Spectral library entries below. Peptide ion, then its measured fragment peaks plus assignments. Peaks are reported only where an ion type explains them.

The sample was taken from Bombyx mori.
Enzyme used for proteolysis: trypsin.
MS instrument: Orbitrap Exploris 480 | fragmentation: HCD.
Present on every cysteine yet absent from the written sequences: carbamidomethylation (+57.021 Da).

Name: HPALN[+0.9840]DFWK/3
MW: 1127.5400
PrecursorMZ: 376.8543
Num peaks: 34
120.0809 60 imm(F)
129.1024 8 y1-H2O
130.0864 14 y1-NH3
141.1029 3 internal PA-CO
147.1131 23 y1
159.0918 45 imm(W)
169.0973 10 internal PA
203.0670 4 internal N[+0.9840]D-CO
231.0615 13 internal N[+0.9840]D
235.1194 63 b2
240.6342 4 y3^2
263.1036 2 internal DF
282.1827 4 internal PAL
288.1444 100 b3-H2O
306.1568 93 b3
315.1812 2 y2-H2O
316.1652 10 y2-NH3
333.1927 41 y2
334.1529 7 internal FW
391.2462 4 a4
397.2083 4 internal PALN[+0.9840]
401.2303 5 b4-H2O
419.2404 17 b4
480.2607 20 y3
512.2397 2 internal PALN[+0.9840]D
516.2574 9 b5-H2O
534.2684 4 b5
564.2100 2 internal N[+0.9840]DFW
577.2765 3 y4-H2O
595.2895 20 y4
631.2839 6 b6-H2O
649.2999 2 b6
692.3075 3 y5-H2O
710.3148 10 y5
Est. probability: 99%